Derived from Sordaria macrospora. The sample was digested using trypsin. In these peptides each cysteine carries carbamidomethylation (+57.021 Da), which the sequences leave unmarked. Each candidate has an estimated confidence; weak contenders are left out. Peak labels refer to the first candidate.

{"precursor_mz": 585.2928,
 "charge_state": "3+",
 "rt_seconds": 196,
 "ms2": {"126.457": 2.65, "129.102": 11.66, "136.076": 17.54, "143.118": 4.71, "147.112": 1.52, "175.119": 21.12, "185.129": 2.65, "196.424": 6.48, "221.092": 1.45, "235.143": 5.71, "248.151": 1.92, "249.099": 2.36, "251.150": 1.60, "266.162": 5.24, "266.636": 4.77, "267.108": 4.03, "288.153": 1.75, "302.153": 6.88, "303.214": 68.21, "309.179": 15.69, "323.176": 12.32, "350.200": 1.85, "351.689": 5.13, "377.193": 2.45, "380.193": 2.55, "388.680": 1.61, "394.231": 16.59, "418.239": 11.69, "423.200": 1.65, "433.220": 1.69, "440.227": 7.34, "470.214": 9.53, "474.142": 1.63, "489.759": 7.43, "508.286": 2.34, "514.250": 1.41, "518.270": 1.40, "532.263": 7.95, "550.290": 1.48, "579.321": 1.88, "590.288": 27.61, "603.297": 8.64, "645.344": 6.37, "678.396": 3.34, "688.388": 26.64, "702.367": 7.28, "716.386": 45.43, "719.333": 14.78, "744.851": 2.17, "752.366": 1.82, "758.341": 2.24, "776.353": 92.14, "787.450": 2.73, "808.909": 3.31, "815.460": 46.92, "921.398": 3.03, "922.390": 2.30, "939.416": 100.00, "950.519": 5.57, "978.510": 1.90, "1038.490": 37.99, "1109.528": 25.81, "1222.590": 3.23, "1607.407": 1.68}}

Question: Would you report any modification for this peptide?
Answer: Yes, the peptide is modified: deamidation on N12.

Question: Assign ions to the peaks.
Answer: 175.119 [y1 +R], 303.214 [y2 +K], 418.239 [y3 +D], 590.288 [y5 +GN[Deamidated]], 719.333 [y6 +E], 776.353 [y7 +G], 388.680 [y7^2], 939.416 [y8 +Y], 470.214 [y8^2], 1038.490 [y9 +V], 1109.528 [y10 +A], 1222.590 [y11 +I], 744.851 [y13^2 +EH], 808.909 [y14^2 +K], 266.162 [b2 +HK], 532.263 [b4 +EH], 266.636 [b4^2], 645.344 [b5 +I], 323.176 [b5^2], 716.386 [b6 +A], 815.460 [b7 +V], 978.510 [b8 +Y], 489.759 [b8^2], 518.270 [b9^2 +G], 758.341 [y7-18], 921.398 [y8-18], 922.390 [y8-17], 603.297 [y11-17^2], 248.151 [b2-18], 377.193 [b3-18], 514.250 [b4-18], 688.388 [a6], 950.519 [a8], 185.129 [int. IA], 221.092 [int. YG], 249.099 [int. EH-18], 251.150 [int. HI], 267.108 [int. EH], 380.193 [int. EHI], 508.286 [int. KEHI], 136.076 [Y immonium]

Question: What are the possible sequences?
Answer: HKEHIAVYGEGN[Deamidated]DKR
Confidence: 0.98

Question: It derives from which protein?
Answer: Glutamine synthetase (SMACR_06609, A0A8S8ZPY6), residues 282 to 296.

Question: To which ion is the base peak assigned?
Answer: m/z 939.416 corresponds to y8, i.e. the last 8 residues (YGEGNDKR), charge 1+.

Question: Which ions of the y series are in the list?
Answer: y1, y2, y3, y5, y6, y7, y8, y9, y10, y11, y13 and y14.